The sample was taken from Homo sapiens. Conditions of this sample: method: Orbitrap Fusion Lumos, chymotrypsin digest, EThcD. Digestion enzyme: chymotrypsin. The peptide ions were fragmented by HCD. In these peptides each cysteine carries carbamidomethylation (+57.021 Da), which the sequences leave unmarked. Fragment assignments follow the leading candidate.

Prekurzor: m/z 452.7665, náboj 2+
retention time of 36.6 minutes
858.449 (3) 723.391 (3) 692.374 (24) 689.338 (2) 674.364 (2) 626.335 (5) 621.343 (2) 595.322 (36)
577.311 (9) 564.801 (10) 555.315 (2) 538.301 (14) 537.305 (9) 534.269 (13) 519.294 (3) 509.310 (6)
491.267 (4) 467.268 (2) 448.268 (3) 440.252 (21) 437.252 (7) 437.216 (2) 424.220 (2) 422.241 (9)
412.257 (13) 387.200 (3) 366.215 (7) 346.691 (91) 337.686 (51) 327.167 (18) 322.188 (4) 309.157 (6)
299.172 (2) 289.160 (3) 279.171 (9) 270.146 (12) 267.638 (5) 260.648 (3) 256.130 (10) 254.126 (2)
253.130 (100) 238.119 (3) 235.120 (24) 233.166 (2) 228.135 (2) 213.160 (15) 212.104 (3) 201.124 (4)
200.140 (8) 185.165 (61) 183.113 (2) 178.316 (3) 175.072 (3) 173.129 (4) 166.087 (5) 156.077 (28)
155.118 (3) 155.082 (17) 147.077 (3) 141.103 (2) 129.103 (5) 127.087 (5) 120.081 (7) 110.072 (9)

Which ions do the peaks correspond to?
immonium H 110.072, internal PG-CO 127.087, internal PG 155.082, y1 156.077, a2 185.165, b2 213.160, y2-H2O 235.120, internal PGT-H2O 238.119, y2 253.130, internal PGT 256.130, y5-H2O 2+ 260.648, y6-H2O 2+ 289.160, internal PGTA 327.167, y7-H2O 2+ 337.686, y7 2+ 346.691, y3 366.215, y4 437.252, internal PGTAL 440.252, internal PGTALP 537.305, y5 538.301, y6-H2O 577.311, y6 595.322, y7-H2O 674.364, y7 692.374

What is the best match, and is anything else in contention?
LVPGTALPH - 99%

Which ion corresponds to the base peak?
m/z 253.130 is due to y2, that is, the last 2 residues (PH), charge 1+.